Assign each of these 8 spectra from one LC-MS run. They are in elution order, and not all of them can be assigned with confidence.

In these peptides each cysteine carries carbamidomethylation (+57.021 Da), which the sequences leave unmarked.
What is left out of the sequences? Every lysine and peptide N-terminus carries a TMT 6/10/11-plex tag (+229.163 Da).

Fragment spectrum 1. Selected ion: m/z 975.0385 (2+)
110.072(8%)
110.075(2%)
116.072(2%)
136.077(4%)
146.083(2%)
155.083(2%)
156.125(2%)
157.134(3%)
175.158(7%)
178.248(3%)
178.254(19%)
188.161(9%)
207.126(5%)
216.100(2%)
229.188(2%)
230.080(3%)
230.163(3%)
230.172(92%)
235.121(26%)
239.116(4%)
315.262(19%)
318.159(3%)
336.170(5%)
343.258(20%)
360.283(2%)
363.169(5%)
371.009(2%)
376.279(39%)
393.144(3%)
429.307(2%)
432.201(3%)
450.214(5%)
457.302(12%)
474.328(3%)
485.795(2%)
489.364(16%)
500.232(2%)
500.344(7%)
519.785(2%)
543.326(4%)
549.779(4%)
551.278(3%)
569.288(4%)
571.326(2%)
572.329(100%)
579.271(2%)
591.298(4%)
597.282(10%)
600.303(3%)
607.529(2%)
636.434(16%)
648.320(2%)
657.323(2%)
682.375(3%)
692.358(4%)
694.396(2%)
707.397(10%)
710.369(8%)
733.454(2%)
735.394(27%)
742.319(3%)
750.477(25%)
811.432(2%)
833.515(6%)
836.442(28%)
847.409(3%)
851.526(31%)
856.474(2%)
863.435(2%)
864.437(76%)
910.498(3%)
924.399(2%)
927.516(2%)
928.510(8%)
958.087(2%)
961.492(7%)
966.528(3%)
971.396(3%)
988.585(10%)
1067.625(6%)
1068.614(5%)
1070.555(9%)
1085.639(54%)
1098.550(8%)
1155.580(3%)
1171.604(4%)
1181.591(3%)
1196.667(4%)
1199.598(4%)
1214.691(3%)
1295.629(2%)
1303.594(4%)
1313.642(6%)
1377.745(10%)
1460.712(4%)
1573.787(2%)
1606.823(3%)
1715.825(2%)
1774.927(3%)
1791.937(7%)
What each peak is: y1 +K 376.279, y2 +L 489.364, y3 +F 636.434, y4 +N 750.477, y5 +T 851.526, y6 +H 988.585, y7 +P 1085.639, y7²⁺ 543.326, y8 +E 1214.691, y9 +Y 1377.745, y11 +ND 1606.823, b1 +I 343.258, b2 +N 457.302, b3 +D 572.329, b4 +Y 735.394, b5 +E 864.437, b6 +P 961.492, b7 +H 1098.550, b7²⁺ 549.779, b8 +T 1199.598, b8²⁺ 600.303, b9 +N 1313.642, b9²⁺ 657.323, b10 +F 1460.712, b11 +L 1573.787, y4-NH3 733.454, y5-H2O 833.515, y6-H2O²⁺ 485.795, y7-H2O 1067.625, y7-NH3 1068.614, y8-H2O 1196.667, b5-NH3 847.409, b8-H2O 1181.591, b8-H2O²⁺ 591.298, b9-H2O 1295.629, b9-H2O²⁺ 648.320, a1 315.262, a2 429.307, a4 707.397, a5 836.442, a7 1070.555, a8 1171.604, parent-NH3²⁺ 966.528, internal-PH-CO 207.126, internal-TN 216.100, internal-ND 230.080, internal-PH 235.121, internal-HT 239.116, internal-PHT-H2O 318.159, internal-PHT 336.170, internal-TNF 363.169, internal-NDY 393.144, internal-PHTN 450.214, internal-HTNF 500.232, internal-PHTNF 597.282, internal-PHTNFL 710.369, immonium H 110.072, immonium Y 136.077, tag ion 230.172
Potential peptides: {"INDYEPHTNFLK": "secure, 99%"}

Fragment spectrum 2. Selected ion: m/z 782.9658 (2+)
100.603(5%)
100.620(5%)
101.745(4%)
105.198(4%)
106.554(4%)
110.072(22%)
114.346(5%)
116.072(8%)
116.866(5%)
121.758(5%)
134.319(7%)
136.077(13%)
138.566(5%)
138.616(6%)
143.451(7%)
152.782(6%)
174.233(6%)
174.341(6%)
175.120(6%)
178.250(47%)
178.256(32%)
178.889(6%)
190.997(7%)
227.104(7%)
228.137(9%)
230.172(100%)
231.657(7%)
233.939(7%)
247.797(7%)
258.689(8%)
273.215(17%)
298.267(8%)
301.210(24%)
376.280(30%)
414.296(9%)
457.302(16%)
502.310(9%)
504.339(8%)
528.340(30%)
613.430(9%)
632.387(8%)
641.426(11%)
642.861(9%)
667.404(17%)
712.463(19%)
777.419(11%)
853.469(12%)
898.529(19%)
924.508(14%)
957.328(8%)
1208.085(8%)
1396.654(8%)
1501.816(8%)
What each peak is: y1 +K 376.280, y2 +Q 504.339, y3 +Y 667.404, y5 +AD 853.469, y6 +A 924.508, b1 +A 301.210, b2 +L 414.296, b3 +N 528.340, b4 +L 641.426, b5 +A 712.463, b7 +AD 898.529, a1 273.215, a4 613.430, immonium Y 136.077, tag ion 230.172
Potential peptides: {"ALNLAADYQK": "secure, 99%"}

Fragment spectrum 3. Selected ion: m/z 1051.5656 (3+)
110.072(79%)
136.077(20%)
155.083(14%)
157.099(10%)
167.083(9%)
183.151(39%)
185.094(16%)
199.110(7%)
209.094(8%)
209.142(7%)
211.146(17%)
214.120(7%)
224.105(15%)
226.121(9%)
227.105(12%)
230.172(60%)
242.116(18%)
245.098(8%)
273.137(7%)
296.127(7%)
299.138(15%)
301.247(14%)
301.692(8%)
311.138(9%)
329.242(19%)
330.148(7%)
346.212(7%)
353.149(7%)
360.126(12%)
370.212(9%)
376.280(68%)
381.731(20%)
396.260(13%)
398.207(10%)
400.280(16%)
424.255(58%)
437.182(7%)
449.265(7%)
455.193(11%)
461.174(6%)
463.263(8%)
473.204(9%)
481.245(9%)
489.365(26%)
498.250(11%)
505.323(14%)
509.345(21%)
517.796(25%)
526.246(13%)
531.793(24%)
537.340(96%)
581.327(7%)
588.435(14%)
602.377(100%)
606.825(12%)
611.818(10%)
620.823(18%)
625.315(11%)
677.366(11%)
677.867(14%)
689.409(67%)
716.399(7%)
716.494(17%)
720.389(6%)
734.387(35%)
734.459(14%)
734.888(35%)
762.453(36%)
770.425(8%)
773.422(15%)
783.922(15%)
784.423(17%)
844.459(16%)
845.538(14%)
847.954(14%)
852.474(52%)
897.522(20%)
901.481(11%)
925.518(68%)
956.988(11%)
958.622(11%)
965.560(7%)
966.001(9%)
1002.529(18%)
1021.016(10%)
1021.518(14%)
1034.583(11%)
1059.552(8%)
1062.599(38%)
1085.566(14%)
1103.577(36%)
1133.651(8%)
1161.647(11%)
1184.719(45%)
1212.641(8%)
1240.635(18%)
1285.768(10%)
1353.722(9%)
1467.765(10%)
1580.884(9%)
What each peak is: y1 +K 376.280, y2 +L 489.365, y3 +V 588.435, y4 +Q 716.494, y5 +E 845.538, y6 +L 958.622, y8 +PE 1184.719, y9 +T 1285.768, b2 +GH 424.255, b3 +I 537.340, b5²⁺ +PG 346.212, b6 +A 762.453, b6²⁺ 381.731, b7 +Y 925.518, b7²⁺ 463.263, b8²⁺ +H 531.793, b9 +V 1161.647, b9²⁺ 581.327, y12-CH4SO 1580.884, a2 396.260, a3 509.345, a6 734.459, a7 897.522, a9 1133.651, internal-PGA 226.121, internal-PM[+15.9949]D 360.126, internal-PM[+15.9949]DT 461.174, internal-PGAYH 526.246, internal-PGAYHV 625.315, immonium H 110.072, immonium Y 136.077, tag ion 230.172
Potential peptides: {"GHIPGAYHVPSYPM[+15.9949]DTPELEQVLK": "secure, 99%"}

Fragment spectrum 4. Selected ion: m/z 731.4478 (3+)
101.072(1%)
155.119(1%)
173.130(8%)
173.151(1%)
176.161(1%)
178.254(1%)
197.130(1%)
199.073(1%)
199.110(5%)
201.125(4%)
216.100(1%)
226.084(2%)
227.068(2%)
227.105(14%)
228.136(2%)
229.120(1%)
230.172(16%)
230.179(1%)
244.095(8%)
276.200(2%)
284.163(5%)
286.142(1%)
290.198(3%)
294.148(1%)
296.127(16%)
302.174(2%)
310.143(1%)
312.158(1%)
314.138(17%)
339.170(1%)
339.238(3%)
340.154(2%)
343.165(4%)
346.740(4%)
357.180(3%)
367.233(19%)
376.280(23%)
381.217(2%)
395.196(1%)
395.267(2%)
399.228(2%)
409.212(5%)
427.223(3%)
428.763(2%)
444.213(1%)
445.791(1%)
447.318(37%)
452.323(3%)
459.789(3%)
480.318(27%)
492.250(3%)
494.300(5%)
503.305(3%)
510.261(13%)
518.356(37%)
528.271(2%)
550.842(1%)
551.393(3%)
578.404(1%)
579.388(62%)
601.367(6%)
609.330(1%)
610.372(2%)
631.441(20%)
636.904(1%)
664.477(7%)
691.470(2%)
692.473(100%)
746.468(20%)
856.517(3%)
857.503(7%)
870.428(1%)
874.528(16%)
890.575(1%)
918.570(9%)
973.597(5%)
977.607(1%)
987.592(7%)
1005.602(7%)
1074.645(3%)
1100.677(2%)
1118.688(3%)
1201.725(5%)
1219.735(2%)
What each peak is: y1 +K 376.280, y2 +A 447.318, y3 +A 518.356, y4 +L 631.441, y5 +D 746.468, y6 +Q 874.528, y7 +V 973.597, y8 +T 1074.645, b1 +H 367.233, b2 +I 480.318, b3 +V 579.388, b3²⁺ 290.198, b4 +I 692.473, b4²⁺ 346.740, b5²⁺ +P 395.267, b6 +E 918.570, b6²⁺ 459.789, b7 +S 1005.602, b7²⁺ 503.305, b8 +L 1118.688, b9 +T 1219.735, b9²⁺ 610.372, y6-H2O 856.517, y6-NH3 857.503, y6-H2O²⁺ 428.763, b7-H2O 987.592, b7-H2O²⁺ 494.300, b8-H2O 1100.677, b8-H2O²⁺ 550.842, b9-H2O 1201.725, b9-H2O²⁺ 601.367, a1 339.238, a2 452.323, a3 551.393, a4 664.477, a6 890.575, a7 977.607, internal-SL-CO 173.130, internal-PE-CO 199.110, internal-SL 201.125, internal-QD-CO 216.100, internal-PE 227.105, internal-VQ 228.136, internal-DL 229.120, internal-QD 244.095, internal-SLT-H2O 284.163, internal-PES-H2O 296.127, internal-SLT 302.174, internal-PES 314.138, internal-VQD 343.165, internal-QDL 357.180, internal-IPES 427.223, internal-TVQD 444.213, internal-PESLT 528.271, immonium Q 101.072, tag ion 230.172
Potential peptides: {"HIVIPESLTVQDLAAK": "secure, 99%"}

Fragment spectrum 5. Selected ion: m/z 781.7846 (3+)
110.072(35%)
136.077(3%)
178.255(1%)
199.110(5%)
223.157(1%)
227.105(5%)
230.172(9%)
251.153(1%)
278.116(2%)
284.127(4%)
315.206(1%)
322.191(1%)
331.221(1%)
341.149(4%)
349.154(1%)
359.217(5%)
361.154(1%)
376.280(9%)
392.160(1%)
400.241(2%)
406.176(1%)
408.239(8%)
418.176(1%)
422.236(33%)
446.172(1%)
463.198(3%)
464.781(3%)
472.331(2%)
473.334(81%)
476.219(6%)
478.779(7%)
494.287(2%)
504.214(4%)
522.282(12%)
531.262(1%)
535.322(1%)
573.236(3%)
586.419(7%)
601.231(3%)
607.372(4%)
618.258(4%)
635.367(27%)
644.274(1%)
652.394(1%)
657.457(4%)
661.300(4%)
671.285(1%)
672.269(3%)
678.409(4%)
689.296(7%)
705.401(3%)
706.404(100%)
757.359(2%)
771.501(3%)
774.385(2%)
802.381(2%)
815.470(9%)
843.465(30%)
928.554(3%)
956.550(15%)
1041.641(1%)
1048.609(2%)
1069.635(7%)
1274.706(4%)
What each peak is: y1 +K 376.280, y2 +P 473.334, y3 +I 586.419, y4 +A 657.457, y5 +N 771.501, y8 +GGY 1048.609, y10 +PE 1274.706, b1 +E 359.217, b2 +Y 522.282, b3 +L 635.367, b4 +A 706.404, b5 +H 843.465, b5²⁺ 422.236, b6 +L 956.550, b6²⁺ 478.779, b7 +I 1069.635, b7²⁺ 535.322, a1 331.221, a2 494.287, a3 607.372, a4 678.409, a5 815.470, a6 928.554, a7 1041.641, internal-PE-CO 199.110, internal-HL-CO 223.157, internal-PE 227.105, internal-HL 251.153, internal-YN 278.116, internal-PEG 284.127, internal-LAH 322.191, internal-PEGG 341.149, internal-YNA 349.154, internal-GGYN 392.160, internal-GYNA 406.176, internal-PEGGY 504.214, internal-PEGGYN 618.258, immonium H 110.072, immonium Y 136.077, tag ion 230.172
Potential peptides: {"EYLAHLIPEGGYNAIPK": "secure, 99%"}

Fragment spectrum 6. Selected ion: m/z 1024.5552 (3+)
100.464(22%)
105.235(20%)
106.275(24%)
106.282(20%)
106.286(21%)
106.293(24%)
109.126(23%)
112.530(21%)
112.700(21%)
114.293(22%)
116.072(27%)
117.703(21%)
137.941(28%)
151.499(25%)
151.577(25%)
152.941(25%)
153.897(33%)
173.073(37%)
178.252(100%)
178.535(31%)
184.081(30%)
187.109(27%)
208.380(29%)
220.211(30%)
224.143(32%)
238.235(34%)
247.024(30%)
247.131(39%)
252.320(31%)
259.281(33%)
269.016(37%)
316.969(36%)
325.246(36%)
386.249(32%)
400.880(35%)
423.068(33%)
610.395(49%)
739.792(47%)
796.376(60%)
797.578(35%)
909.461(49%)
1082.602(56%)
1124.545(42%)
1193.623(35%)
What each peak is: y3 +PHK 610.395, y8 1082.602, b5 796.376, b6 +I 909.461, b8 +NT 1124.545, y9-NH3 1193.623
Potential peptides: {"YNSDSINTLLPSVLDQPGGNFPHK": "uncertain, 60%"}

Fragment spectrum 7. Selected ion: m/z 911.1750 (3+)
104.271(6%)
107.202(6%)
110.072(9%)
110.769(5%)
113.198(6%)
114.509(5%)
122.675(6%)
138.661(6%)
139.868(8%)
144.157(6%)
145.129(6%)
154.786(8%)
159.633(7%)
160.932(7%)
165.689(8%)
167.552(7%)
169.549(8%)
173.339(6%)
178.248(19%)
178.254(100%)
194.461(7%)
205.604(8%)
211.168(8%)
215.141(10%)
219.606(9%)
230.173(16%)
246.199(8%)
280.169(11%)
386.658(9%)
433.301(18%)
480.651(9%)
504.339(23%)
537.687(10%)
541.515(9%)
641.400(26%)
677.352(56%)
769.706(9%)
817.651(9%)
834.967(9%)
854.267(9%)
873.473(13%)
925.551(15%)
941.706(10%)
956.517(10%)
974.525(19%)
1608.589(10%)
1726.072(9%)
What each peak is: y2 +GK 433.301, y3 +A 504.339, y4 +H 641.400, y7 +GQV 925.551, b4 677.352, b6 +PV 873.473, b7 +T 974.525, b7-H2O 956.517, immonium H 110.072, tag ion 230.173
Potential peptides: {"FEGNPVTLSTVFEGVGQVHAGK": "probable, 90%"}

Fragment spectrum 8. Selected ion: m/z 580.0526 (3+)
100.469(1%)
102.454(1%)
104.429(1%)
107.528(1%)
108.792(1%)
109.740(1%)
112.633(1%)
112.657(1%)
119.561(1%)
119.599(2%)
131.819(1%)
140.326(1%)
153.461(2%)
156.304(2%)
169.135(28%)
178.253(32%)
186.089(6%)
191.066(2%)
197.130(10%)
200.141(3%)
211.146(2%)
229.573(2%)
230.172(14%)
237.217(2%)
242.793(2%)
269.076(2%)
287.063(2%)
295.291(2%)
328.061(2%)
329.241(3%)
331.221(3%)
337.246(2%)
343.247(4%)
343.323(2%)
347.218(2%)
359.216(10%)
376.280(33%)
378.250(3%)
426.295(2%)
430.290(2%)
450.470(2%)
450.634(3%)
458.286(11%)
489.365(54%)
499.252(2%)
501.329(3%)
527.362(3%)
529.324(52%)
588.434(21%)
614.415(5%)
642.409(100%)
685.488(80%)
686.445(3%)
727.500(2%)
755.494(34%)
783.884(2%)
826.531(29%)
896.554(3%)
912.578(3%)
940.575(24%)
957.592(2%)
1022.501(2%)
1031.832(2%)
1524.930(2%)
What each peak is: y1 +K 376.280, y2 +I 489.365, y3 +V 588.434, y4 +P 685.488, y4²⁺ 343.247, b1 +E 359.216, b2 +V 458.286, b3 +A 529.324, b4 +L 642.409, b5 +I 755.494, b6 +A 826.531, b7 +N 940.575, a1 331.221, a2 430.290, a3 501.329, a4 614.415, a5 727.500, a7 912.578, internal-PV-CO 169.135, internal-AN 186.089, internal-PV 197.130, internal-IP 211.146, tag ion 230.172
Potential peptides: {"EVALIANIPVIK": "secure, 99%"}

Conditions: The material is from Desulfitobacterium hafniense DCB-2. Sample details: strain: DCB-2; material: cells; extract: OFF-Gel peptide fraction; fraction: 05. Digestion was done with trypsin. Acquired on Orbitrap Fusion Lumos with HCD.